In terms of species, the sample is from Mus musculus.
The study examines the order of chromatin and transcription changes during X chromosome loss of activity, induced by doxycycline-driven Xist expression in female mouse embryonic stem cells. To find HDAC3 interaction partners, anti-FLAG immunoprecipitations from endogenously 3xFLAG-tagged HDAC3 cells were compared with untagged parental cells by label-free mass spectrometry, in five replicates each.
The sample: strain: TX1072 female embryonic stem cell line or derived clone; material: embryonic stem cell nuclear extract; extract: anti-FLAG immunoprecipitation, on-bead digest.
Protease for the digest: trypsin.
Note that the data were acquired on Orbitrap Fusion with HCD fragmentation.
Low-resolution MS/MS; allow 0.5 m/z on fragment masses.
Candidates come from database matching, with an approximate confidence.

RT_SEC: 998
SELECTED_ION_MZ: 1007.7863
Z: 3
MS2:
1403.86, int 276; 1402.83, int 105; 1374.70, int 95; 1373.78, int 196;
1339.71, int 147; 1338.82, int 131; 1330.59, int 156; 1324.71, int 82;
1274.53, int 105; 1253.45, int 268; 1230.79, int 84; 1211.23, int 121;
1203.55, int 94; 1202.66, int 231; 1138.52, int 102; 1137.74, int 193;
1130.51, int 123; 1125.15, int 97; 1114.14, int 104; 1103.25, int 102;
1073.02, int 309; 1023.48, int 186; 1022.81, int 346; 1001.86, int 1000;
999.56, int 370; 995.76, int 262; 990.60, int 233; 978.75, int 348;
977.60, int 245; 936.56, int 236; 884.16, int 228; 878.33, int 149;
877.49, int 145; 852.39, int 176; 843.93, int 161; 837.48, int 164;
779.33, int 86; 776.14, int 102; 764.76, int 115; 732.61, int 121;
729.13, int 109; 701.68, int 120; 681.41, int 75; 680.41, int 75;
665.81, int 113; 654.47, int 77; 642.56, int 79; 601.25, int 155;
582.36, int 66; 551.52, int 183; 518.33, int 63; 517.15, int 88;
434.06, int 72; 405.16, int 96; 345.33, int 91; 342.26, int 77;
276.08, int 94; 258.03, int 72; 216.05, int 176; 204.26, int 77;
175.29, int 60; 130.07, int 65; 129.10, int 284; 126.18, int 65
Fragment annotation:
276.08  y2 +EK
405.16  y3 +E
601.25  y5 +PV
551.52  y10 2+
1330.59  y13 +GGD
665.81  y13 2+
701.68  y14 2+ +A
852.39  y17 2+ +SLT
1022.81  y20 2+ +PED
1073.02  y21 2+ +T
1137.74  y22 2+ +E
1338.82  y26 2+
978.75  y28 3+ +KE
216.05  b2 +SK
345.33  b3 +E
517.15  b5 +GD
129.10  y1-H2O
258.03  y2-H2O
Call: SKEGDTEETPEDSLTAGGDTGGREPVEEK with an M+1 precursor 85%; none of these 15%
Matched intensity: 31%
Cleavages seen: 14 of 28
Protein match: General transcription factor 3C polypeptide 4 (Gtf3c4, Q8BMQ2)
Protein positions: 635-663
Taxon: Mus musculus
Measured neutral mass: 3020.337 Da (M+1 peak)
Residues whose order the peaks leave open: G4-D5, T6-E7, P10-D12, S13-T15, G17-D19, T20-E24, P25-V26, E28-K29